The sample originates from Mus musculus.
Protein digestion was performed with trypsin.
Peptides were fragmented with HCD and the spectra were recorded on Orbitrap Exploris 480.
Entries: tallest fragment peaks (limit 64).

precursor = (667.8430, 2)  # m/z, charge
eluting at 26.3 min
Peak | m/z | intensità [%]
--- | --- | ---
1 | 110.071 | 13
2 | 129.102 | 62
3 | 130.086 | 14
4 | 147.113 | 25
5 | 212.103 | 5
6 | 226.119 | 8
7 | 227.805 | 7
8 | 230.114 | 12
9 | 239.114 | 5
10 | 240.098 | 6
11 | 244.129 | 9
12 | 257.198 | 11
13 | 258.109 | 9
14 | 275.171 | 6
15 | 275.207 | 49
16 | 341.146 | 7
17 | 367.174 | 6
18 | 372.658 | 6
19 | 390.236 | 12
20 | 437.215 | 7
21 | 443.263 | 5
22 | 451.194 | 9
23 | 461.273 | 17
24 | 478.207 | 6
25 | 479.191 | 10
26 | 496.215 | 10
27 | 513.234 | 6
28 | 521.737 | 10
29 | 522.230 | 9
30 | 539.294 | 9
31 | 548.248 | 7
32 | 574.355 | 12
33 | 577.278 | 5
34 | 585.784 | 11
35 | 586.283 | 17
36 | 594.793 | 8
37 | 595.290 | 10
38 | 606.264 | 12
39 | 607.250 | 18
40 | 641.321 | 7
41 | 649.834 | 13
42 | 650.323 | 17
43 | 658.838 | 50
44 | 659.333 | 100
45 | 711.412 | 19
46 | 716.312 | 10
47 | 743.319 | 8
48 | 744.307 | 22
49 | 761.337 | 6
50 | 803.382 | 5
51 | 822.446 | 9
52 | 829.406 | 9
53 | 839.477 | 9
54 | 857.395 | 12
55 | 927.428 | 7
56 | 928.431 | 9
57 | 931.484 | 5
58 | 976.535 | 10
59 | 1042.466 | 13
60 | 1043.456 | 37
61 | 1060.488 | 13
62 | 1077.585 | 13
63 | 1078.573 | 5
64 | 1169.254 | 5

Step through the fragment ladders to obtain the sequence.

Precursor m/z 667.8430, charge 2+, neutral mass 1333.671 Da.

y series, C-terminal residue first, counted from water plus a proton (19.018):
y1 147.113: +128.095 = K
y2 275.207: +128.094 = K
y3 390.236: +115.029 = D
y4 461.273: +71.037 = A
y5 574.355: +113.082 = L/I
y6 711.412: +137.057 = H
y7 839.477: +128.065 = Q
y8 976.535: +137.058 = H
y9 1077.585: +101.050 = T
MH+ exceeds the last y ion by 257.09, corresponding to a gap (could be C(+57.02) + P, or E + Q, in either order)

Take a proton (1.007) as the start and read the b series from the N-terminus:
b2 258.109: +257.102 = a gap (could be A + W, or C(+57.02) + P, or E + Q, in either order)
b4 496.215: +238.106 = a gap (could be H + T, in either order)
b6 761.337: +265.122 = a gap (could be H + Q, in either order)
b(n) 1060.488: +299.151 = a gap (could be L/I + W, in either order)
Last b ion to whole peptide (MH+, less water): 256.18 = a gap consistent with K + K

Reading, N- to C-terminus: <gap 257.102>THQHLADKK (unresolved stretches are given as masses). Leu and Ile weigh the same, so both are written L.

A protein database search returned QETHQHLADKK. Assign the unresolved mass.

Gap 257.102 -> QE (257.101)
Calculated mass 1333.674 Da; observed 1333.671 Da.

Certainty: 99%
Annotation:
110.07	imm H
129.10	y1-H2O
130.09	y1-NH3
147.11	y1
230.11	a2
239.11	internal-TH
240.10	b2-H2O
244.13	internal-DK
257.20	y2-H2O
258.11	b2
275.21	y2
341.15	b3-H2O
367.17	internal-THQ
372.66	b6-NH3^2
390.24	y3
437.22	internal-HLAD
443.26	y4-H2O
461.27	y4
478.21	b4-H2O
479.19	b4-NH3
496.22	b4
521.74	b9-H2O^2
522.23	b9-NH3^2
539.29	y9^2
574.36	y5
585.78	b10-H2O^2
586.28	b10-NH3^2
594.79	b10^2
595.29	b10^2 iso1
606.26	b5-H2O
607.25	b5-NH3
658.84	precursor-H2O^2
659.33	precursor-NH3^2
711.41	y6
743.32	b6-H2O
744.31	b6-NH3
761.34	b6
822.45	y7-NH3
839.48	y7
857.40	b7-NH3
928.43	b8-NH3
976.54	y8
1042.47	b9-H2O
1043.46	b9-NH3
1060.49	b9
1077.59	y9